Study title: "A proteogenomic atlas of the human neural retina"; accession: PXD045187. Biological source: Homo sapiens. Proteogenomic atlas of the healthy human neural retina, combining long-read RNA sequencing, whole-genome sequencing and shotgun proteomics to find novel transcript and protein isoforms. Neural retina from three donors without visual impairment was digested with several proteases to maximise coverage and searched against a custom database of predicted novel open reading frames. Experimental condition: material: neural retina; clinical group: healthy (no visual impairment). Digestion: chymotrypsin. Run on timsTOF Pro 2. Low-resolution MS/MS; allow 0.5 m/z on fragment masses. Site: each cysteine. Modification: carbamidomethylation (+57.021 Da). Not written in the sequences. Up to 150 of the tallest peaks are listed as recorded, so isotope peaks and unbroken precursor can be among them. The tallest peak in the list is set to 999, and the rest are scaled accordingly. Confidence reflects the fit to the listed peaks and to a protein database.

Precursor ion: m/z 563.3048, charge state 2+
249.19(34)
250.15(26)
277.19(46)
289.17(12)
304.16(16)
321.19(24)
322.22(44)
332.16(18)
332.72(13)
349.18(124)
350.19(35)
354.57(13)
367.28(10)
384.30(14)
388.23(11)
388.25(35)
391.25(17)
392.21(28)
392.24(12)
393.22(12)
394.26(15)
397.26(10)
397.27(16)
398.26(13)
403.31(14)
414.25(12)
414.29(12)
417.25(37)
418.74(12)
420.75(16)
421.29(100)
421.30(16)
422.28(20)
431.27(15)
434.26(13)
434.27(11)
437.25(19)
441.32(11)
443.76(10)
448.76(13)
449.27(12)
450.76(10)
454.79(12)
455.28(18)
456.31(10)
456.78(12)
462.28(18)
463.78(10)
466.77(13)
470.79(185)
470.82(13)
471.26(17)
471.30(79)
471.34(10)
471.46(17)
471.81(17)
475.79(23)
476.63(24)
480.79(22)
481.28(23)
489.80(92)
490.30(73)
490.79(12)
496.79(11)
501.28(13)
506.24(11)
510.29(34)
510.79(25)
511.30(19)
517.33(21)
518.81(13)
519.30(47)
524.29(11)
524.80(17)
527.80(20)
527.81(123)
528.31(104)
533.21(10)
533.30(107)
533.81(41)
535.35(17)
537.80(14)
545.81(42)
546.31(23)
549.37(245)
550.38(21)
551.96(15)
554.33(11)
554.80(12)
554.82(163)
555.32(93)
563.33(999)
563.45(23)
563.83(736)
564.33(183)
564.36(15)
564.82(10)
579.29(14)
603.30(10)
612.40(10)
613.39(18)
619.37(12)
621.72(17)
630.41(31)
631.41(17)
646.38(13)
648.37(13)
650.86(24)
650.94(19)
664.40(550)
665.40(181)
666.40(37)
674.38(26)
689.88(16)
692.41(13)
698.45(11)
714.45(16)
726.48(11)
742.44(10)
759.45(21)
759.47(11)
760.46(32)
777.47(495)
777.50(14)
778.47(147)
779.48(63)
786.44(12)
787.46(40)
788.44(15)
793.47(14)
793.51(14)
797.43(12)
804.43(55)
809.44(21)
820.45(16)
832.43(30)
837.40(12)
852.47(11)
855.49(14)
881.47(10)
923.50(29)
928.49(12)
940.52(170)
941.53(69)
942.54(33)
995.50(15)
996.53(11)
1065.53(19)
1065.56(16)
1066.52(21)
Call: ANYIDKVRF
ID confidence: 99%
Alternative assignments: none
Mods: none | Elemental formula: C52H80N14O14 | Mass error: -2.5 ppm | Explained intensity: 35% | Bonds covered: 7 of 8 | From protein: Vimentin (VIM, P08670) | Protein positions: 115-123 | Neutral mass: 1124.595 Da
Peaks accounted for: {"322.22": "y2", "421.29": "y3", "549.37": "y4", "664.40": "y5", "777.47": "y6", "940.52": "y7", "470.79": "y7²⁺", "527.81": "y8²⁺", "349.18": "b3", "462.28": "b4", "804.43": "b7", "646.38": "y5-H2O", "759.45": "y6-H2O", "760.46": "y6-NH3", "332.16": "b3-NH3", "786.44": "b7-H2O", "787.46": "b7-NH3", "321.19": "a3", "350.19": "b3 isotope", "550.38": "y4 isotope", "665.40": "y5 isotope", "788.44": "b7-NH3 isotope", "941.53": "y7 isotope"}